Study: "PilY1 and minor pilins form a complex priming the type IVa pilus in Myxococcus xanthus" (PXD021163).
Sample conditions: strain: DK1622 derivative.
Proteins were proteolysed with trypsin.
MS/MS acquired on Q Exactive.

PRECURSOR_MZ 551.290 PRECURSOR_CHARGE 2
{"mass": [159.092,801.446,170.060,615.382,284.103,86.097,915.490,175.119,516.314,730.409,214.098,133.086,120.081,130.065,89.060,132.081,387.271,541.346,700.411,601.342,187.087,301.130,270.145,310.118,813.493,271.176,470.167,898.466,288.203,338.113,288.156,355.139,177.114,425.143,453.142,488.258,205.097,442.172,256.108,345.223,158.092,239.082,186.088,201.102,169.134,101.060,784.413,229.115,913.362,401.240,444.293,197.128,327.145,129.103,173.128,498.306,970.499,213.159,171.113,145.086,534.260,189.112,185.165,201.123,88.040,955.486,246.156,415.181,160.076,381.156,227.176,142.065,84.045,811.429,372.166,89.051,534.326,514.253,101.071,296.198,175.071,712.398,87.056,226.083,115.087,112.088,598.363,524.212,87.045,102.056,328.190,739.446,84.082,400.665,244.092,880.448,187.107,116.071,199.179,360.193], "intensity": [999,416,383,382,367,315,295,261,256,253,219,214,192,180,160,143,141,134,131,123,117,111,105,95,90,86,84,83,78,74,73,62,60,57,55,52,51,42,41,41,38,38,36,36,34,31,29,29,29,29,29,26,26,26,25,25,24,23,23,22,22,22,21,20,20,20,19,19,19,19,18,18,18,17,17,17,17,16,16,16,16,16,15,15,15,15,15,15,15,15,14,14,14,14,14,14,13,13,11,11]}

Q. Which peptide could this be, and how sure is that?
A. WNADVEVIR (prob. 99%)

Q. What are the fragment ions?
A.
mz,ion
175.119,y(1)+ +R
288.203,y(2)+ +I
387.271,y(3)+ +V
516.314,y(4)+ +E
615.382,y(5)+ +V
730.409,y(6)+ +D
801.446,y(7)+ +A
915.490,y(8)+ +N
301.130,b(2)+ +WN
372.166,b(3)+ +A
158.092,y(1)-NH3+
271.176,y(2)-NH3+
498.306,y(4)-H2O+
712.398,y(6)-H2O+
784.413,y(7)-NH3+
898.466,y(8)-NH3+
284.103,b(2)-NH3+
355.139,b(3)-NH3+
470.167,b(4)-NH3+
185.165,internal VI-CO
186.088,internal NA
213.159,internal VI
415.181,internal ADVE
84.045,imm E-H2O
86.097,imm L/I
87.056,imm N
88.040,imm D
102.056,imm E
112.088,imm R-NH3
159.092,imm W

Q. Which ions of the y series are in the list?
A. y1, y2, y3, y4, y5, y6, y7 and y8.

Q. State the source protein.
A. SGNH/GDSL hydrolase family protein (MXAN_0133, Q1DG08), residues 84 to 92.

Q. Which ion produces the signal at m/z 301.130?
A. m/z 301.130 is labelled b(2)+, which refers to the first 2 residues (WN), charge 1+.

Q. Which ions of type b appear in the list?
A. b2 and b3.